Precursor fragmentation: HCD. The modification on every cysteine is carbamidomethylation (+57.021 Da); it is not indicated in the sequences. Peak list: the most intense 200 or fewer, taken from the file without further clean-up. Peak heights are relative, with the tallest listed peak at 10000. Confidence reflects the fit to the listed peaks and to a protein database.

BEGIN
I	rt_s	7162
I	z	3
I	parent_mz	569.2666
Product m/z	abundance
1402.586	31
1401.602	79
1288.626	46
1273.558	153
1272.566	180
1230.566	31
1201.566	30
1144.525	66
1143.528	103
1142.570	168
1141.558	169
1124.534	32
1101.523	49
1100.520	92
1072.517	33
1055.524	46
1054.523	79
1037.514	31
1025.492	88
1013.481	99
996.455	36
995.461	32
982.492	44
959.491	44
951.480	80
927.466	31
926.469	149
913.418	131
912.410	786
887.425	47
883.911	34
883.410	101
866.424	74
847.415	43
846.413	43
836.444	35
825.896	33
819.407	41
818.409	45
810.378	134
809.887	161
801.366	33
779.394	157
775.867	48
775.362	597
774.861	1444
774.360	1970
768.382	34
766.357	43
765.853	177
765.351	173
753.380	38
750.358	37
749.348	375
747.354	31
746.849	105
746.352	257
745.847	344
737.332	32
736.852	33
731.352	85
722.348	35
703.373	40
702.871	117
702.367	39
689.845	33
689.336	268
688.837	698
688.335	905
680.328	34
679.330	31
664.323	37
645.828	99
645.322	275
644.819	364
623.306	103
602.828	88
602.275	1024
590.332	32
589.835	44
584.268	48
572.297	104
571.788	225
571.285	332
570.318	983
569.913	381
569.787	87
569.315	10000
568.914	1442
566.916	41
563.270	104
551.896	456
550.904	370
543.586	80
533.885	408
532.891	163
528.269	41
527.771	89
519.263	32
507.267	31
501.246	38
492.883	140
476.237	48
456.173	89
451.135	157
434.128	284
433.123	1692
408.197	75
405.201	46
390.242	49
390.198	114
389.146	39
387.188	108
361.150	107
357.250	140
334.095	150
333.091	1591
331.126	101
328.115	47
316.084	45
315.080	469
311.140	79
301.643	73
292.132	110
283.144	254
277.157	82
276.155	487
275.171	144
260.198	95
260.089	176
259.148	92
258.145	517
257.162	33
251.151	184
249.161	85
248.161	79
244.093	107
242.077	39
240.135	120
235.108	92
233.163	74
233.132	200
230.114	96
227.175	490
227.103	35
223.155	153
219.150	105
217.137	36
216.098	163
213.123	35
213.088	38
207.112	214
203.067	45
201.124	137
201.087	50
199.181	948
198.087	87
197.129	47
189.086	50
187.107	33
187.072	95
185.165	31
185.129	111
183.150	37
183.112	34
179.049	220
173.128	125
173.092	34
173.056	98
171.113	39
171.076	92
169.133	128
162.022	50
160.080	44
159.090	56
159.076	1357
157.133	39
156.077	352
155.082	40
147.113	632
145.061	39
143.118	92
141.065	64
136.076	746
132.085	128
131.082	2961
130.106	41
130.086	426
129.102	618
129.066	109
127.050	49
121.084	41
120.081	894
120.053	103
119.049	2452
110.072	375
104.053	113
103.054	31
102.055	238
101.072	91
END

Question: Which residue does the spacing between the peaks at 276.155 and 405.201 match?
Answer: The interval measures 129.046 and matches glutamate (E), residue mass 129.043.

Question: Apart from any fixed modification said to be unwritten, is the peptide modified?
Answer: No modifications to list.

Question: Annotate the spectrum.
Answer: 131.082 a2, 774.360 y13^2, 774.861 y13^2 iso1, 159.076 b2, 688.335 y11^2, 120.081 Imm-F, 688.837 y11^2 iso1, 147.113 y1, 129.102 y1-H2O, 775.362 y13^2 iso2, 258.145 y2-H2O, 276.155 y2, 130.086 y1-NH3, 644.819 y10^2, 745.847 y12^2, 571.285 y9^2, 645.322 y10^2 iso1, 689.336 y11^2 iso2, 746.352 y12^2 iso1, 102.055 Imm-E, 571.788 y9^2 iso1, 765.853 y13-H2O^2 iso1, 260.089 internal GDS, 765.351 y13-H2O^2, 1141.558 y9, 1142.570 y9 iso1, 216.098 b3, 809.887 y14^2, 779.394 y6, 926.469 y7, 132.085 a2 iso1, 387.188 y3-H2O, 244.093 internal AGD, 746.849 y12^2 iso2, 563.270 p-H2O^3, 623.306 y5, 331.126 b4, 645.828 y10^2 iso2, 259.148 y2-H2O iso1, 101.072 Imm-Q, 527.771 y8^2, 198.087 b3-H2O, 277.157 y2 iso1, 1054.523 y8, 141.065 b2-H2O, 476.237 y4, 775.867 y13^2 iso3, 405.201 y3, 1288.626 y10, 1055.524 y8 iso1, 160.080 b2 iso1, 766.357 y13-H2O^2 iso2, 528.269 y8^2 iso1, 121.084 Imm-F iso1, 130.106 y1-H2O iso1, 242.077 internal GDS-H2O, 801.366 y14-NH3^2, 736.852 y12-H2O^2, 737.332 y12-NH3^2, 1124.534 y9-NH3, 519.263 y8-NH3^2, 927.466 y7 iso1, 679.330 y11-H2O^2, 1037.514 y8-NH3, 747.354 y12^2 iso3, 1230.566 b11

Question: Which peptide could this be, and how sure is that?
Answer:
- SAGDSFSQFRFAEEK, probability 0.99

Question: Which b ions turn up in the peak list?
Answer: b2, b3, b4 and b11.